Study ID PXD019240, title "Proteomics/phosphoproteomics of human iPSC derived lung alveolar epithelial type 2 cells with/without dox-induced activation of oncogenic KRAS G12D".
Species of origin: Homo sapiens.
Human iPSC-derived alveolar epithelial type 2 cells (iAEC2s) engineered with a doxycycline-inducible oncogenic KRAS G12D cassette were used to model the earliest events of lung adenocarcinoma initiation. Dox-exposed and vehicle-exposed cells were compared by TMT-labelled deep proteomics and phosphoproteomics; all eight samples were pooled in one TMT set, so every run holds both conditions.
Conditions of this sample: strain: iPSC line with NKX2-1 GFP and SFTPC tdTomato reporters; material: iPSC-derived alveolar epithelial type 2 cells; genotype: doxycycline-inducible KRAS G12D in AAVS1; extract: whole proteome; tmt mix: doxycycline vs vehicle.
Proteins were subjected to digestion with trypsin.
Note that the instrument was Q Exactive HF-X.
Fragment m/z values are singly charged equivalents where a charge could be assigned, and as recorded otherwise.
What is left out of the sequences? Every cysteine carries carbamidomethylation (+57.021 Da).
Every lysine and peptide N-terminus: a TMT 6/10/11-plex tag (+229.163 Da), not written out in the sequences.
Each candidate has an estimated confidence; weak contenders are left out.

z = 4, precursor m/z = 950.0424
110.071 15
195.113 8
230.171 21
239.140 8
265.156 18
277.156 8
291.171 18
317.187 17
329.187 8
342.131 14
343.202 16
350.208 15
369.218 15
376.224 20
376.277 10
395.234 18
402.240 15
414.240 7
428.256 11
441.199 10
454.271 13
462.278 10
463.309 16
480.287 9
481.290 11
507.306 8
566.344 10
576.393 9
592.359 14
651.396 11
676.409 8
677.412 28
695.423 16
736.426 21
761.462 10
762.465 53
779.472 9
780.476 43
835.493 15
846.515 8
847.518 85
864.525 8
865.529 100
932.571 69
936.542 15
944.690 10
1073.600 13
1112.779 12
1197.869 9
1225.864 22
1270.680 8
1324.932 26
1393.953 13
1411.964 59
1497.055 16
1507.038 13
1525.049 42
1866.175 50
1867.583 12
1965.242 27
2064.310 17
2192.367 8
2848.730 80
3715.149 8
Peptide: KKPALVSIPEDVVQAEAGGM(ox)HTVCLSK
Confidence: 0.99
Alternative assignments: none
Modified residues: oxidation on M20 | Molecular formula: C156[13C]16H290N38[15N]4O48S2 | Mass error: +0.1 ppm | Cleavages seen: 17 of 26 | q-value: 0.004 | Source protein: Regulator of chromosome condensation (RCC1, P18754) | Taxon: Homo sapiens | Neutral mass: 3796.140 Da
Ion assignments: 110.071: immonium H; 230.171: cleaved tag; 342.131: internal PED; 376.277: y1; 441.199: internal PEDV; 463.309: y2; 576.393: y3; 736.426: y4; 835.493: y5; 936.542: y6; 944.690: b2; 1073.600: y7; 1112.779: b4; 1197.869: a5; 1225.864: b5; 1270.680: y10-CH4SO; 1324.932: b6; 1393.953: b7-H2O; 1411.964: b7; 1497.055: a8; 1507.038: b8-H2O; 1525.049: b8; 1866.175: b11; 1965.242: b12; 2064.310: b13; 2192.367: b14